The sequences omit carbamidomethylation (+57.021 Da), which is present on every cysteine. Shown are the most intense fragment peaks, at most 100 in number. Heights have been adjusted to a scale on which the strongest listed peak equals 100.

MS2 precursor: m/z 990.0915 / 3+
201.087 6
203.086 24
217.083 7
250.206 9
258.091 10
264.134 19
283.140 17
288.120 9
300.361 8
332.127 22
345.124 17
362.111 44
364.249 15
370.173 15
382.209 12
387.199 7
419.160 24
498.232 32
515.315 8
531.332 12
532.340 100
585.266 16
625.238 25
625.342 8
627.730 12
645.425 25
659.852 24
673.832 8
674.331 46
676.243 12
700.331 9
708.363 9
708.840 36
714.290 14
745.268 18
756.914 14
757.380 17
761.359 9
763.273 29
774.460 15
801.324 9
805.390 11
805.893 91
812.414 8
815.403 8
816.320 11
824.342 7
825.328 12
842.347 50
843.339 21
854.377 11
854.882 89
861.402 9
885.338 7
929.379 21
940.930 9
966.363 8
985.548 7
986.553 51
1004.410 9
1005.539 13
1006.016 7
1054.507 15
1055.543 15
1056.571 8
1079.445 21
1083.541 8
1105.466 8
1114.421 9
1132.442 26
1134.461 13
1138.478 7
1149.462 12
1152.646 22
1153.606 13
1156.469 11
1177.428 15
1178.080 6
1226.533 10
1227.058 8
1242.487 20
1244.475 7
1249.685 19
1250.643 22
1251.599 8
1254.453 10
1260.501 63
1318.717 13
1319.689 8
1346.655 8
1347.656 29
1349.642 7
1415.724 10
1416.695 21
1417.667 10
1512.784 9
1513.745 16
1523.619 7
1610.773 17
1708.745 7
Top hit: MAESPCSPSGQQPPS(+79.97)PPS(+79.97)PDELPANVK(+4.03)
Conf.: almost certain
Mods: phosphorylation on S15, phosphorylation on S18 and a SILAC label on K27; Elemental formula: C118H184[2H]4N32O49P2S2; Theoretical neutral mass: 2967.2371 Da; Mass error: +5.3 ppm; Share of listed intensity explained: 58%; Protein match: Protein scribble homolog (SCRIB, Q14160); Taxon: Homo sapiens; Precursor neutral mass: 2967.253 Da; Residues the ladder does not order: M1-A2, P5-C6, P8-Q11, P13-S15, P16-S18, P19-D20, P23-A24, V26-K27
Assignments:
* 201.087 = AE internal
* 203.086 = b2
* 217.083 = ES internal
* 250.206 = y2
* 258.091 = PC internal
* 283.140 = PAN internal
* 288.120 = AES internal
* 332.127 = b3
* 345.124 = SPC internal
* 362.111 = PPS(+79.97) internal
* 364.249 = y3
* 370.173 = PSGQ internal
* 382.209 = PANV internal
* 419.160 = b4
* 498.232 = PSGQQ internal
* 515.315 = y5-NH3
* 532.340 = y5
* 625.342 = y12-H3PO4 2+
* 645.425 = y6
* 674.331 = y12 2+
* 676.243 = b6
* 708.840 = y13-H3PO4 2+
* 745.268 = b7-H2O
* 763.273 = b7
* 774.460 = y7
* 805.893 = y15-H3PO4 2+
* 854.882 = y15 2+
* 986.553 = y9
* 1054.507 = y20-H3PO4 2+
* 1114.421 = b11-H2O
* 1132.442 = b11
* 1242.487 = b12-H2O
* 1249.685 = y12-H3PO4
* 1260.501 = b12
* 1347.656 = y12
* 1513.745 = y14-H3PO4
* 1523.619 = b15-H3PO4
* 1610.773 = y15-H3PO4
* 1708.745 = y15

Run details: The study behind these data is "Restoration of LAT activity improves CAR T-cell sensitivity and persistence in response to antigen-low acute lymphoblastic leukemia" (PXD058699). In terms of species, the sample is from Homo sapiens. Experimental condition: strain: Jurkat (CD22BBz CAR clone) co-incubated with NALM6; material: cells; time: 15 min co-incubation; extract: phosphopeptides (TiO2 and Fe-NTA enrichment); fraction: high pH fraction 6. The proteins were cleaved with trypsin. The peptide ions were fragmented by HCD; the mass spectrometer was Q Exactive HF-X.